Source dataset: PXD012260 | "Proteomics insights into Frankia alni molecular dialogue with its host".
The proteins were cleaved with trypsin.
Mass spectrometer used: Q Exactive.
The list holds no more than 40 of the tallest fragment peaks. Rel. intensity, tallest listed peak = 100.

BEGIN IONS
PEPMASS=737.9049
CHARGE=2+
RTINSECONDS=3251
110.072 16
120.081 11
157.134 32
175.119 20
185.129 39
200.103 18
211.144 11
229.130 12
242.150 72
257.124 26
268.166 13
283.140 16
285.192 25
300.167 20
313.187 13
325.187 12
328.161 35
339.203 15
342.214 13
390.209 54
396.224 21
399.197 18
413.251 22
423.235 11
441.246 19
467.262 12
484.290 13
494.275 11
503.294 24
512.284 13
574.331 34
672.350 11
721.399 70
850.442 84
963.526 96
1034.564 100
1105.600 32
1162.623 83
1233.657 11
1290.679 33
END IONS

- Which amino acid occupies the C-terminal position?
  That is arginine (R).

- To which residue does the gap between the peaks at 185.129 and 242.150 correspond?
  A gap of 57.021 fits glycine (G), residue mass 57.021.

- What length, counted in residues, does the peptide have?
  16 amino acid residues.

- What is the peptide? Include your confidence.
  LAGAGAALEFAIGTGR [99%]

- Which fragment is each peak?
  Imm-F: 120.081
a2: 157.134
y1: 175.119
b2: 185.129
internal-AGA: 200.103
b3: 242.150
internal-AGAG: 257.124
a4: 285.192
b4: 313.187
y4: 390.209
a6: 413.251
b6-H2O: 423.235
b6: 441.246
a7: 484.290
b7-H2O: 494.275
y5: 503.294
b7: 512.284
y6: 574.331
y7: 721.399
y8: 850.442
y9: 963.526
y10: 1034.564
y11: 1105.600
y12: 1162.623
y13: 1233.657
y14: 1290.679

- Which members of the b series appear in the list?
  b2, b3, b4, b6 and b7.

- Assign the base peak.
  Ion: y10. m/z: 1034.564. Corresponds to the last 10 residues (ALEFAIGTGR), charge 1+.

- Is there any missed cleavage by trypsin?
  Missed sites: 0.